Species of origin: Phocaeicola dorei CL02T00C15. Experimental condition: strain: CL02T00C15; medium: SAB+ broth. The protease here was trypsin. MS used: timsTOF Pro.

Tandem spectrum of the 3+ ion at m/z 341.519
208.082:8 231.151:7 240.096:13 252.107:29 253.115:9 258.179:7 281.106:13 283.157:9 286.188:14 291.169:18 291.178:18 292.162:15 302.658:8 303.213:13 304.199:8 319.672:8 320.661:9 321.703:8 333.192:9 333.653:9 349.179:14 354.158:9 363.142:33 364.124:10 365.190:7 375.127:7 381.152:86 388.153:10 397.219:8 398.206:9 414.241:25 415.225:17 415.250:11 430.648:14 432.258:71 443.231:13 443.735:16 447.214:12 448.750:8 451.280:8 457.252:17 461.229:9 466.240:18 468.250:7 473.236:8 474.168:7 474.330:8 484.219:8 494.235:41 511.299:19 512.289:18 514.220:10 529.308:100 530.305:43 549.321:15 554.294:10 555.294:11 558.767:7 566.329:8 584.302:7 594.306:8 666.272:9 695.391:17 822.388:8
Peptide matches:
* HNELPEKR, probability 0.99
Molecular formula: C43H71N15O14 | Share of listed intensity explained: 47% | Bond coverage: 5 of 7 | Order not fixed by the main ion series: H1-N2, K7-R8
Assigned peaks:
  252.107 b2
  286.188 y2-NH3
  303.213 y2
  321.703 y5^2
  363.142 b3-H2O
  364.124 b3-NH3
  381.152 b3
  414.241 y3-H2O
  415.225 y3-NH3
  432.258 y3
  466.240 a4
  494.235 b4
  511.299 y4-H2O
  529.308 y4